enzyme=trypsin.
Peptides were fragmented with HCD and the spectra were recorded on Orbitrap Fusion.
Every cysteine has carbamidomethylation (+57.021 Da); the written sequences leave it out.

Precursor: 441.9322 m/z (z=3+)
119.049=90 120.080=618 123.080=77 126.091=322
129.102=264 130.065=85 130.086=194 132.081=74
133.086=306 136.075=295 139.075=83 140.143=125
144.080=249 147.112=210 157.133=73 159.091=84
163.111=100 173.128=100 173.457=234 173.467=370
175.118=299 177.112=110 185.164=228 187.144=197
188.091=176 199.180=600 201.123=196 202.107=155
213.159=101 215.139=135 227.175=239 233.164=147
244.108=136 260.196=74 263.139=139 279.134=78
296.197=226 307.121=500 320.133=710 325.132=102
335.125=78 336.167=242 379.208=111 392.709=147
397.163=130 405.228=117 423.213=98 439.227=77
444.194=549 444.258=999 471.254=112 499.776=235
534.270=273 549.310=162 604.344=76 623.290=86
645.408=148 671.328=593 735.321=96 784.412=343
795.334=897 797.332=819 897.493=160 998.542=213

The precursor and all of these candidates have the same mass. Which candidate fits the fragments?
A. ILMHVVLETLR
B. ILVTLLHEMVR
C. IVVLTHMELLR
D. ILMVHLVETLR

The peptide is ILVTLLHEMVR (B). Matched b and y ions by option: 3 for A, 12 for B, 2 for C and 3 for D.

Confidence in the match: 99%
Identified fragments:
  175.12 y(1)
  199.18 a(2)
  227.18 b(2)
  336.17 y(5)++
  392.71 y(6)++
  405.23 y(3)
  499.78 y(8)++
  534.27 y(4)
  549.31 y(9)++
  671.33 y(5)
  784.41 y(6)
  897.49 y(7)
  998.54 y(8)